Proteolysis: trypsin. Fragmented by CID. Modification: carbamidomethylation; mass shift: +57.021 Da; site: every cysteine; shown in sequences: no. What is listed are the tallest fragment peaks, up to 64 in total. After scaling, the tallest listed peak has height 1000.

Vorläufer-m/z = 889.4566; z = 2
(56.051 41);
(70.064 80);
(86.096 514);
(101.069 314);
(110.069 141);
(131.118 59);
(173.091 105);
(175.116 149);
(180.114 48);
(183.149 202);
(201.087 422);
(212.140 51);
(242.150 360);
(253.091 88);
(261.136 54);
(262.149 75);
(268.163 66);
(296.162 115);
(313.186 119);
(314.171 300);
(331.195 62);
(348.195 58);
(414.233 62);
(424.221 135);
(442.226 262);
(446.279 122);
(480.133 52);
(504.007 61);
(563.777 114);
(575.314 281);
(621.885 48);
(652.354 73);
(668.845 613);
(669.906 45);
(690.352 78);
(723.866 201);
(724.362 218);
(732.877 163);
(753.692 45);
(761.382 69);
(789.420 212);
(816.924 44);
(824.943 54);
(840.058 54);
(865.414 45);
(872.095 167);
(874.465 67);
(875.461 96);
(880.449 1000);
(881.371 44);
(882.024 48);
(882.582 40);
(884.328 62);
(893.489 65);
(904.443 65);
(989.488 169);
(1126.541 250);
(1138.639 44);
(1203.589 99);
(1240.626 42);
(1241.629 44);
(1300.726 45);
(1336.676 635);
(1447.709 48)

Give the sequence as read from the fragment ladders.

The precursor ion at m/z 889.4566 carries charge 2+, so its neutral mass is 1776.899 Da.

The y ions, taken from the C-terminus, build up from water plus a proton (19.018):
y1 175.116: +156.098 = R
y2 262.149: +87.033 = S
y4 446.279: +184.130 = tentatively A + L/I, order unknown
y5 575.314: +129.035 = E
y6 690.352: +115.038 = D
y7 761.382: +71.030 = A
y8 874.465: +113.083 = L/I
y9 989.488: +115.023 = D
y10 1126.541: +137.053 = H
y12 1336.676: +210.135 = tentatively L/I + P, order unknown
Subtract the last y ion from the whole peptide (MH+): 441.23 = a stretch of undetermined residues

b ladder as read from the N-terminus, with a proton (1.007) as the base:
b2 201.087: +200.080 = tentatively A + E, order unknown
b3 314.171: +113.084 = L/I
b4 442.226: +128.055 = Q
b6 652.354: +210.128 = tentatively L/I + P, order unknown
b7 789.420: +137.066 = H
b8 904.443: +115.023 = D
b? 1203.589: +299.146 = tentatively L/I + W, order unknown

Together the steps give [gap 200.080]LQ[gap 210.128]HDLADE[gap 184.130]SR, with each open stretch written as its mass. Each L may be isoleucine.

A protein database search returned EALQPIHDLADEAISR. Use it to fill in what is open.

The gap of 200.080 is EA, calculated 200.080.
The gap of 210.128 is PI, calculated 210.137.
The gap of 184.130 is AI, calculated 184.121.
Its calculated mass is 1776.901 Da, and the precursor gives 1776.899.

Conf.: secure, 99%
Peak identities:
- 70.064: imm. P
- 86.096: imm. L/I
- 101.069: imm. Q
- 110.069: imm. H
- 173.091: a2
- 175.116: y1
- 201.087: b2
- 242.150: int LQ
- 253.091: int HD
- 262.149: y2
- 296.162: b3-H2O
- 313.186: int ALQ
- 314.171: b3
- 414.233: a4
- 424.221: b4-H2O
- 442.226: b4
- 446.279: y4
- 563.777: y10++
- 575.314: y5
- 652.354: b6
- 668.845: y12++
- 690.352: y6
- 723.866: y13-H2O++
- 724.362: y13-NH3++
- 732.877: y13++
- 761.382: y7
- 789.420: b7
- 824.943: y15++
- 874.465: y8
- 880.449: parent-H2O++
- 904.443: b8
- 989.488: y9
- 1126.541: y10
- 1203.589: b11
- 1336.676: y12
- 1447.709: y13-NH3